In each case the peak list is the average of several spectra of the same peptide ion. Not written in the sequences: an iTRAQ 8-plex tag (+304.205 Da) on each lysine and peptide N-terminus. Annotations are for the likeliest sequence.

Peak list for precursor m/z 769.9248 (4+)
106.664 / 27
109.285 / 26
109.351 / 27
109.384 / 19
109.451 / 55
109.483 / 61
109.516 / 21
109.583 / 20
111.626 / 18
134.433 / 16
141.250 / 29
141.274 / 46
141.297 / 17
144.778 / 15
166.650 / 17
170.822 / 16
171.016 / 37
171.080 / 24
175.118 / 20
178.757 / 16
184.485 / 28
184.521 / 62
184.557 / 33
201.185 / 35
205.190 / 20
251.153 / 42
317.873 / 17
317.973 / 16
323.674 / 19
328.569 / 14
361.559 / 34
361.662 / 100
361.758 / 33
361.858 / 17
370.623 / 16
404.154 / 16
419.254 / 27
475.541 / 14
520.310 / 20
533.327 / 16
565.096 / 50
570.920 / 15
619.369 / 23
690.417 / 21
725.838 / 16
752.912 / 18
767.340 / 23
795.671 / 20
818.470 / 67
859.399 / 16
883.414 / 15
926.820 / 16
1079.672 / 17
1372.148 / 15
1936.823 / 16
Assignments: 175.118 y_1+ +R; 419.254 b_1+ +N; 520.310 b_2+ +T; 619.369 b_3+ +V; 690.417 b_4+ +A; 818.470 b_5+ +Q
Hits: {"NTVAQVVEILGDEYTAADYLKR": 0.90}
PTMs: only the fixed ones; Calculated mass: 3075.6702 Da; Matched intensity: 12%; Bonds covered: 6 of 21; Organism: Arabidopsis thaliana; Order taken from the database: V6-K21

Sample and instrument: Sample origin: Arabidopsis thaliana. The fragmentation method was HCD.